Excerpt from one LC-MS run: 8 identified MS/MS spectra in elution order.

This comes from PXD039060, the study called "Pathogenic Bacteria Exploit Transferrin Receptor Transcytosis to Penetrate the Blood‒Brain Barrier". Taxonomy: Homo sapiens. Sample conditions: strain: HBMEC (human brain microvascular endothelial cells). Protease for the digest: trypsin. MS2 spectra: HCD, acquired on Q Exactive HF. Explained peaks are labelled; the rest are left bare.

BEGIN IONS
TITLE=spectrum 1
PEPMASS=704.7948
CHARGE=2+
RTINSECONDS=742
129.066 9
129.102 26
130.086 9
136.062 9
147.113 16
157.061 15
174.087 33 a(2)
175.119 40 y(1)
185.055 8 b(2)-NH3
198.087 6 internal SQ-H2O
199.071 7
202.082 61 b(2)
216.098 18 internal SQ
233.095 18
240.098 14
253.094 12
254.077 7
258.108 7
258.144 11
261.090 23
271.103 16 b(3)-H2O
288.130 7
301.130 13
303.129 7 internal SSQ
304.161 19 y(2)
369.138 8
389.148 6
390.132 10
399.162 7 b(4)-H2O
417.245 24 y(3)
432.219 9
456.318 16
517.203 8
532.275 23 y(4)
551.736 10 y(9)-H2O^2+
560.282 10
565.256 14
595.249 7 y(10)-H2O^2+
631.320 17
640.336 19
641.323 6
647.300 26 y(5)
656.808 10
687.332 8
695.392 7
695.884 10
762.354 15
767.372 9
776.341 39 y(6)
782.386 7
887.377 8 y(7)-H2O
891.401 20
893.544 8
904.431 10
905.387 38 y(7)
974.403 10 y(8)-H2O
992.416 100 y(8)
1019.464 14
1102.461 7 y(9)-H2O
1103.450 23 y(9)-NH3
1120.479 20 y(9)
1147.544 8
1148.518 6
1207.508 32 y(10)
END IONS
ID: NSSQSEEDDIER
ID confidence: confident
Modified residues: none | Formula: C53H85N17O28 | Species: Homo sapiens | Observed mass: 1407.575 Da

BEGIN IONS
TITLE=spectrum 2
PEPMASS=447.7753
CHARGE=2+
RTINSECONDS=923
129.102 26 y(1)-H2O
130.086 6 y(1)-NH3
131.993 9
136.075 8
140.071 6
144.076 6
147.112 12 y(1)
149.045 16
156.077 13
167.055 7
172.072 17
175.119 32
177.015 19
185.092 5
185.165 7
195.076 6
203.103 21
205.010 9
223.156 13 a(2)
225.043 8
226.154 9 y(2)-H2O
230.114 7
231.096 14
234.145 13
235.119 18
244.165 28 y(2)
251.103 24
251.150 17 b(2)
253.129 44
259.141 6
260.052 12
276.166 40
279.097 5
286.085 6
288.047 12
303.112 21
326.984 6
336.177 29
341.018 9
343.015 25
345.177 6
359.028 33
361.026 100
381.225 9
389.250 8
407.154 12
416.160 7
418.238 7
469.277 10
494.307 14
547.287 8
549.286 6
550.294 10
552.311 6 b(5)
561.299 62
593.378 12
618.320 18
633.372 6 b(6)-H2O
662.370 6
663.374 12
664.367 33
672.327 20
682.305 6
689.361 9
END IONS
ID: HLVTTVPK
ID confidence: probable
Modified residues: none | Formula: C41H71N11O11 | Species: Homo sapiens | Observed mass: 893.536 Da

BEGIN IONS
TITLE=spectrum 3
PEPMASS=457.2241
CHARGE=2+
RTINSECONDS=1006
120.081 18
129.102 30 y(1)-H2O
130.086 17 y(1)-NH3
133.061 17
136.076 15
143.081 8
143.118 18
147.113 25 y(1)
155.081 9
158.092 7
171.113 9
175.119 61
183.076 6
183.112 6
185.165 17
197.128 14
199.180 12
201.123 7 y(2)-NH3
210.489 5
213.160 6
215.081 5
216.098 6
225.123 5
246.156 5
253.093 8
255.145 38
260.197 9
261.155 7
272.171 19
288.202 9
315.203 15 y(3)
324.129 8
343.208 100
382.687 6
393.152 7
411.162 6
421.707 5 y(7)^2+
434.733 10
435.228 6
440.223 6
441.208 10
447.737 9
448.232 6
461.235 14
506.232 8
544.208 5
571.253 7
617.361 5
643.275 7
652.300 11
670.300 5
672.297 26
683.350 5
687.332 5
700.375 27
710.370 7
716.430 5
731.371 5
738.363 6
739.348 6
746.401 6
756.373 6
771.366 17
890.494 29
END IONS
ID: APWEDPAK
ID confidence: probable
Modified residues: none | Formula: C42H60N10O13 | Species: Homo sapiens | Observed mass: 912.434 Da

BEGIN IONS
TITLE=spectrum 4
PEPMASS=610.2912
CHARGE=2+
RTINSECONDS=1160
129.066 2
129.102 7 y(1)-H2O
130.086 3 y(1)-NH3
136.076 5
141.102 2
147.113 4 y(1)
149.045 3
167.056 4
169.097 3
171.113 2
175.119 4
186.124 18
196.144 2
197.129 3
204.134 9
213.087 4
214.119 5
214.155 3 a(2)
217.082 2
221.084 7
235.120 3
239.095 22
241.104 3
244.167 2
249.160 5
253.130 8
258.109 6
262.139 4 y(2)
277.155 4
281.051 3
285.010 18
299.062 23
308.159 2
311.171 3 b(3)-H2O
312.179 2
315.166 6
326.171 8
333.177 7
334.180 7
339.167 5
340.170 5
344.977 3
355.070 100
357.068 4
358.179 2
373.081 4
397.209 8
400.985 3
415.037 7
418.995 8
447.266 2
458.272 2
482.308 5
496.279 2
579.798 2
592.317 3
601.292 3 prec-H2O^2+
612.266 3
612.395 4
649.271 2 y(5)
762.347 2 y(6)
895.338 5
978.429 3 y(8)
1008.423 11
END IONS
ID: QLSEIEEEDK
ID confidence: probable
Modified residues: none | Formula: C50H82N12O23 | Species: Homo sapiens | Observed mass: 1218.568 Da

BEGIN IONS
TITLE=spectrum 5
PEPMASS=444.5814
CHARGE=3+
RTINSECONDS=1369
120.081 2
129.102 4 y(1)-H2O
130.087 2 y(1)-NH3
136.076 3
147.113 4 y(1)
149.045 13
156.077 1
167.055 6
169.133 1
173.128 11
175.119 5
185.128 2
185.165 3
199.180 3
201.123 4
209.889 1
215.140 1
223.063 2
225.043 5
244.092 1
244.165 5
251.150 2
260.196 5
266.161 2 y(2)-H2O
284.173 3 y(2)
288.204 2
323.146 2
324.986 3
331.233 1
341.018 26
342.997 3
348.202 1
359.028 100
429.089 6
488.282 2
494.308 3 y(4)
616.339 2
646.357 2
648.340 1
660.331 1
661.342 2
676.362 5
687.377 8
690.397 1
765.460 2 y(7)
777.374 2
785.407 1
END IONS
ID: MGQHISLAPIHK
ID confidence: probable
Modified residues: none | Formula: C59H98N18O15S | Species: Homo sapiens | Observed mass: 1330.722 Da

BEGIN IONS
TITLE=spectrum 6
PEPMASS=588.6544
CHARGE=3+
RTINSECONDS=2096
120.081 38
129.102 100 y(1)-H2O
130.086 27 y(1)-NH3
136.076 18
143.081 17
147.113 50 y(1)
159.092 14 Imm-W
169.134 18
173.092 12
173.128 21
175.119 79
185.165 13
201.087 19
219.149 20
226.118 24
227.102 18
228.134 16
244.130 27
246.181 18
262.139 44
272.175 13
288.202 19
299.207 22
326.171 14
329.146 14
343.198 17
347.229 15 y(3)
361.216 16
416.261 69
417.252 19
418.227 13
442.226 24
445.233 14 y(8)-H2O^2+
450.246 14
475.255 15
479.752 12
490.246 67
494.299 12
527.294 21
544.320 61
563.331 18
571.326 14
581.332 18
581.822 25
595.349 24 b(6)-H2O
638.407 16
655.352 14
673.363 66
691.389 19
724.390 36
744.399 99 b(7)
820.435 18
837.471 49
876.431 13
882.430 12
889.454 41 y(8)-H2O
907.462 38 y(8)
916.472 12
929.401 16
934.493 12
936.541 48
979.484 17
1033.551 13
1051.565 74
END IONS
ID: KVSIANMLAWSSESIK
ID confidence: probable
Modified residues: none | Formula: C78H130N20O24S | Species: Homo sapiens | Observed mass: 1762.941 Da

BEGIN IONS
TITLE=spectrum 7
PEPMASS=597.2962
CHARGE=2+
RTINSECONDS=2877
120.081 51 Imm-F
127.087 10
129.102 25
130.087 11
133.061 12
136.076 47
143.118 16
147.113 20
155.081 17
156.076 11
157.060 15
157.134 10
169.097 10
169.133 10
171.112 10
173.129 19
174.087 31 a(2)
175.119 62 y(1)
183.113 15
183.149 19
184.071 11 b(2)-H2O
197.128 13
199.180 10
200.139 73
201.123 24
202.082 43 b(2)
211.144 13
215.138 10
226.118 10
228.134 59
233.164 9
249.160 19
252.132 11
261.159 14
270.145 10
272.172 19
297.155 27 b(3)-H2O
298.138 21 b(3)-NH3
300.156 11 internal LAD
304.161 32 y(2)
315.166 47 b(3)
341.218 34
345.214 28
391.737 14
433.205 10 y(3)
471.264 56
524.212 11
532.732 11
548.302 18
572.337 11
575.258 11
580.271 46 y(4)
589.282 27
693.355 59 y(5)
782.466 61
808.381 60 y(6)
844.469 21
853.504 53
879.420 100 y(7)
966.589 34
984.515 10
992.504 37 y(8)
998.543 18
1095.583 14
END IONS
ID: NSLADIFEER
ID confidence: confident
Modified residues: none | Formula: C51H80N14O19 | Species: Homo sapiens | Observed mass: 1192.578 Da

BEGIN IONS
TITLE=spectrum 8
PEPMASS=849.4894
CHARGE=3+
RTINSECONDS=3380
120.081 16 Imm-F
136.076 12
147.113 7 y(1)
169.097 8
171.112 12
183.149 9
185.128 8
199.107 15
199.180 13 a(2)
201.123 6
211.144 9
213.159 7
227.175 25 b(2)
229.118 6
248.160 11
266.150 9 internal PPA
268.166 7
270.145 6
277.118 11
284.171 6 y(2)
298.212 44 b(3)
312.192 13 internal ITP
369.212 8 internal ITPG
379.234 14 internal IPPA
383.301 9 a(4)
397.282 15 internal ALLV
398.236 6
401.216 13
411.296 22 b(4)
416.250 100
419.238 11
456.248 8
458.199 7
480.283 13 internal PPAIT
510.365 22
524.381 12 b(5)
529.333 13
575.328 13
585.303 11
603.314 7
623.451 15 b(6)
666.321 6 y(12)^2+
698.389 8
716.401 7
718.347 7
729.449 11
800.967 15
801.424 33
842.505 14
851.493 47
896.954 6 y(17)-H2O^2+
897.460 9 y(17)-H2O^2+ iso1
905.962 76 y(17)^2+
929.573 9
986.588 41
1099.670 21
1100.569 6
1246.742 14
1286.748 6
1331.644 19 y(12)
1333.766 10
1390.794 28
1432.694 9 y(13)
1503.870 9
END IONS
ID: LLALLVIPPAITPGTDQLGMFTHK
ID confidence: probable
Modified residues: none | Formula: C119H196N28O31S | Species: Homo sapiens | Observed mass: 2545.446 Da